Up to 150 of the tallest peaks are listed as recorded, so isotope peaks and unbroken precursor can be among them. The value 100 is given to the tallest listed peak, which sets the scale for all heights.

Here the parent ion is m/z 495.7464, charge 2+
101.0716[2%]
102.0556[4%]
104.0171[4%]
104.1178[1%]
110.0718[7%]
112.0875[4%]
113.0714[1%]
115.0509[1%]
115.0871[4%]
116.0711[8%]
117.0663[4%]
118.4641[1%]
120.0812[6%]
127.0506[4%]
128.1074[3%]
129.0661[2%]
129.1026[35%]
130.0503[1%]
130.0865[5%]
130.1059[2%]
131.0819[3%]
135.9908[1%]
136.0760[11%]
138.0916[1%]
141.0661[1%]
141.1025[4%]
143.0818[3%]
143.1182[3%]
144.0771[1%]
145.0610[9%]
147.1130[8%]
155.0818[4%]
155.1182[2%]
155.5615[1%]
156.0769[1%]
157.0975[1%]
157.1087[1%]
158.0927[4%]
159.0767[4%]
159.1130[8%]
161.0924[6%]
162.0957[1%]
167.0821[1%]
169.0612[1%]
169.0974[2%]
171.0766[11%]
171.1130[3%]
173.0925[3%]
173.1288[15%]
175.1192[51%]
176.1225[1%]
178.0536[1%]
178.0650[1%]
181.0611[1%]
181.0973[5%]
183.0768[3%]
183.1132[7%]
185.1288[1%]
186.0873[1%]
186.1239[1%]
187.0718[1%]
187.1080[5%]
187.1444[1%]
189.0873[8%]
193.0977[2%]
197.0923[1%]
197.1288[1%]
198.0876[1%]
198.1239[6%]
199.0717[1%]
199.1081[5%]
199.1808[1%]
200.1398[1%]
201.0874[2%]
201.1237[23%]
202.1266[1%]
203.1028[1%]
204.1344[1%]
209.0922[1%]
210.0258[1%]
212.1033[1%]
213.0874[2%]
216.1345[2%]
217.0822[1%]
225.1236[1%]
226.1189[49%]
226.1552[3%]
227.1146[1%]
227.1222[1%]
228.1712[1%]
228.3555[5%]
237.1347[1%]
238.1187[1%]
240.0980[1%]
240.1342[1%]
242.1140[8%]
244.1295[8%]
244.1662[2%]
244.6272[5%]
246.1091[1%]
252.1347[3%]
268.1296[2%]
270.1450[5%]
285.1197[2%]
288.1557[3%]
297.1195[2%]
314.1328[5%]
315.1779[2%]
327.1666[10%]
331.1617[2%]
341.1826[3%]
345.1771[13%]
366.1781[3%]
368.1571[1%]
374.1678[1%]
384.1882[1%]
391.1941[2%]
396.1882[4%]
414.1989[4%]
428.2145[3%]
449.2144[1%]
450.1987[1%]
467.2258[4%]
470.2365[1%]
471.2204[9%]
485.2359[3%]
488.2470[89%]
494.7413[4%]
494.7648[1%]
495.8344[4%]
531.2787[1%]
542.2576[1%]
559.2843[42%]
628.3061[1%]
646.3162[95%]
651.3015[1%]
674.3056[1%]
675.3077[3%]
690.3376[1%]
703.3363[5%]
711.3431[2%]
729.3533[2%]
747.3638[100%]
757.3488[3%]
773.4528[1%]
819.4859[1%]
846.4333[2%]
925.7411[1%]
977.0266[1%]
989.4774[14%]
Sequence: GSVTSAPTDR - 99%
Modified residues: none
Chemical formula: C39H67N13O17
Monoisotopic mass: 989.4778 Da
Share of listed intensity explained: 71%
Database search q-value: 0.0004
Species: Mus musculus
Order not shown by the fragments: G1-S2, T8-D9
Peak assignments: 112.0875 = immonium R-NH3 | 117.0663 = a2 | 127.0506 = b2-H2O | 131.0819 = internal SA-CO | 141.0661 = internal SA-H2O | 141.1025 = internal AP-CO | 145.0610 = b2 | 157.1087 = y1-H2O | 158.0927 = y1-NH3 | 159.0767 = internal SA | 159.1130 = internal SV-CO | 161.0924 = internal TS-CO | 162.0957 = internal TS-CO isotope | 169.0974 = internal AP | 171.0766 = internal TS-H2O | 171.1130 = internal PT-CO | 173.1288 = internal VT-CO | 175.1192 = y1 | 176.1225 = y1 isotope | 181.0973 = internal PT-H2O | 183.1132 = internal VT-H2O | 187.1080 = internal SV | 189.0873 = internal TS | 199.0717 = internal TD-H2O | 199.1081 = internal PT | 201.1237 = internal VT | 202.1266 = internal VT isotope | 216.1345 = a3 | 217.0822 = internal TD | 226.1189 = b3-H2O | 227.1222 = b3-H2O isotope | 244.1295 = b3 | 252.1347 = internal APT-H2O | 270.1450 = internal APT | 288.1557 = internal SVT | 314.1328 = internal PTD | 327.1666 = b4-H2O | 345.1771 = b4 | 374.1678 = y3-NH3 | 391.1941 = y3 | 414.1989 = b5-H2O | 470.2365 = y4-H2O | 471.2204 = y4-NH3 | 485.2359 = b6-H2O | 488.2470 = y4 | 542.2576 = y5-NH3 | 559.2843 = y5 | 628.3061 = y6-H2O | 646.3162 = y6 | 729.3533 = y7-H2O | 747.3638 = y7 | 846.4333 = y8

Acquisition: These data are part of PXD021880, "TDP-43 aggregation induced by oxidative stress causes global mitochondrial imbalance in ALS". Organism of origin: Mus musculus. The digest was prepared with trypsin. The mass spectrometer used for acquisition was Q Exactive HF. Charge deconvolution was applied to those fragments whose charge was readable.